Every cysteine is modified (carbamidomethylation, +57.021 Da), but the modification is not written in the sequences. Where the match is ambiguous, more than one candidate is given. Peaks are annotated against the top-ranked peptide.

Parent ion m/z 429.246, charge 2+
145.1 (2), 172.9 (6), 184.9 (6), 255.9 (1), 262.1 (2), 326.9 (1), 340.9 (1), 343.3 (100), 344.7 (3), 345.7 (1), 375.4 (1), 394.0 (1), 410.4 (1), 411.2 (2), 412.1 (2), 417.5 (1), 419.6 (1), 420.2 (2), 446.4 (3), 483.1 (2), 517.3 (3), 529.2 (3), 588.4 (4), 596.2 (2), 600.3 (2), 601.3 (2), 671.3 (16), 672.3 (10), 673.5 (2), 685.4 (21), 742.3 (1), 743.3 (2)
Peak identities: 343.3 y7++; 685.4 y7; 172.9 b2; 588.4 y6; 517.3 y5; 446.4 y4; 483.1 b6; 412.1 b5; 596.2 b7; 420.2 parent-H2O++
Peptide call: TAPAAALSR
Reliability: almost certain, 99%
Runners-up: none close
Modifications: none
Theoretical neutral mass: 856.4767 Da
Intensity explained: 70%
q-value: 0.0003
Taxon: Akkermansia muciniphila
Observed mass: 856.477 Da

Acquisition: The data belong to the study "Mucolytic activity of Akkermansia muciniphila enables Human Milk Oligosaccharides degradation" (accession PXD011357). Organism of origin: Akkermansia muciniphila ATCC BAA-835. Recorded for this sample: strain: Muc T (ATCC BAA-835); material: cells; genotype: wild type; medium: basal medium with 0.5% purified mucin; time: 15 h. Proteins were proteolysed with trypsin. The instrument in this experiment was LTQ Orbitrap; ions were fragmented by CID. Fragments were measured at unit resolution, so match them within 0.5 m/z.